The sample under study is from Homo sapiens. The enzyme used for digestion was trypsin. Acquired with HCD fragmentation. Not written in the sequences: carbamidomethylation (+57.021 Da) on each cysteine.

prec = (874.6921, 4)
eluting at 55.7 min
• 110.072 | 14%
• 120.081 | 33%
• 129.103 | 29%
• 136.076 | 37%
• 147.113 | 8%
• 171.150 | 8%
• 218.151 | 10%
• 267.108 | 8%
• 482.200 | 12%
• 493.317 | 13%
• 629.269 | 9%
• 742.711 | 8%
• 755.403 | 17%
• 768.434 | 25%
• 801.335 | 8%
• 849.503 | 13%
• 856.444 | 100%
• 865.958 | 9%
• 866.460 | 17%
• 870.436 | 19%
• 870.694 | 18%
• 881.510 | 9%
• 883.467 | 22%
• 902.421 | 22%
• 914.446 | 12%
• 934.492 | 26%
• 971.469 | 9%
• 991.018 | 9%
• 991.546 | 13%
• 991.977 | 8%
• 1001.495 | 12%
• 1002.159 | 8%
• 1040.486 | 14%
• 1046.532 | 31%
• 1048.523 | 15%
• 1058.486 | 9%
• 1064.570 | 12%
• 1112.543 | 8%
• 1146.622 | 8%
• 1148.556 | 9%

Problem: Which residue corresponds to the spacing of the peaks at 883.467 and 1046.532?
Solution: The gap is 163.065, which matches tyrosine (Y), residue mass 163.063.

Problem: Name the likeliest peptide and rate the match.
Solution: SQEHFTALGSFYFLHESLKNIYQFDFKAK
Confidence: 0.99

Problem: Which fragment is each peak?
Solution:
110.072,immonium H
120.081,immonium F
129.103,y1-18
136.076,immonium Y
147.113,y1
218.151,y2
267.108,int(EH)
482.200,b4
493.317,y4
629.269,b5
755.403,y6
865.958,y14^2
866.460,y14^2 isotope
870.436,parent-17^4
870.694,parent-17^4 isotope
883.467,y7
914.446,b8
934.492,y15^2
971.469,b9
991.018,y16^2
1040.486,b10-18
1046.532,y8
1058.486,b10
1064.570,y17^2

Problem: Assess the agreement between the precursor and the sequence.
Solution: The calculated m/z equals 874.6898; accordingly, the error equals +2.7 ppm.

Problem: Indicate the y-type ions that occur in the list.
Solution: y1, y2, y4, y6, y7, y8, y14, y15, y16 and y17.